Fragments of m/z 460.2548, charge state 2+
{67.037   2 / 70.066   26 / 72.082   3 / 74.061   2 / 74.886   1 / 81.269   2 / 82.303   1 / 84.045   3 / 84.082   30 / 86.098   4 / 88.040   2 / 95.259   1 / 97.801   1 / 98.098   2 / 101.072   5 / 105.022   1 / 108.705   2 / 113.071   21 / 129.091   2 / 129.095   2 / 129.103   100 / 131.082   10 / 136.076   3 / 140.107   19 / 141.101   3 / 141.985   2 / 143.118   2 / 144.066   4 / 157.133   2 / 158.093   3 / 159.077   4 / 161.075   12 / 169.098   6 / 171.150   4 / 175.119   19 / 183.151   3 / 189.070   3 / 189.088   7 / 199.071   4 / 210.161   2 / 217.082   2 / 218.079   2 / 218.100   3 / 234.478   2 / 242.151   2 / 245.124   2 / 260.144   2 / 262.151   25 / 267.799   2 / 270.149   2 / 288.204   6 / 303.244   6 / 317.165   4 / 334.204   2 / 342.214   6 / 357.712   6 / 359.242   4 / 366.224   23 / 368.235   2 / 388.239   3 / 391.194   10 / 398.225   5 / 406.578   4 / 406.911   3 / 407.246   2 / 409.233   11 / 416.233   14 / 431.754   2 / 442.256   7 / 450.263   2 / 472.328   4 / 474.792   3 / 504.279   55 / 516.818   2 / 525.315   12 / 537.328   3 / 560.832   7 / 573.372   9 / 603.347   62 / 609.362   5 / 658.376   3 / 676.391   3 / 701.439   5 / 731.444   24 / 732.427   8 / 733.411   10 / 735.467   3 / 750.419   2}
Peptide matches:
1. GMKVIESR (prob. 99%)
PTMs: none
Theoretical neutral mass: 918.4957 Da
Matched intensity: 44%
Bonds covered: 6 of 7
From protein: Tropomyosin alpha-1 chain (TPM1, P09493)
Position in protein: 126-133
Order not shown by the fragments: G1-M2
Labelled peaks: 175.119: y_1; 262.151: y_2; 391.194: y_3; 504.279: y_4; 603.347: y_5; 731.444: y_6; 366.224: y_6 2+; 189.070: b_2; 317.165: b_3; 416.233: b_4; 158.093: y_1-NH3; 245.124: y_2-NH3; 357.712: y_6-NH3 2+; 398.225: b_4-H2O; 161.075: a_2; 388.239: a_4; 72.082: imm(V); 84.045: imm(E-H2O); 84.082: imm(K-NH3); 86.098: imm(L/I)

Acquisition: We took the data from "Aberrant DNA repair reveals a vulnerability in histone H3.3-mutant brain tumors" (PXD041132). Taxon: Homo sapiens. Conditions of this sample: strain: U2OS; material: cells (histone gel bands from total extract). Proteins were cut into peptides with trypsin. Instrument and fragmentation method: Q Exactive HF, HCD.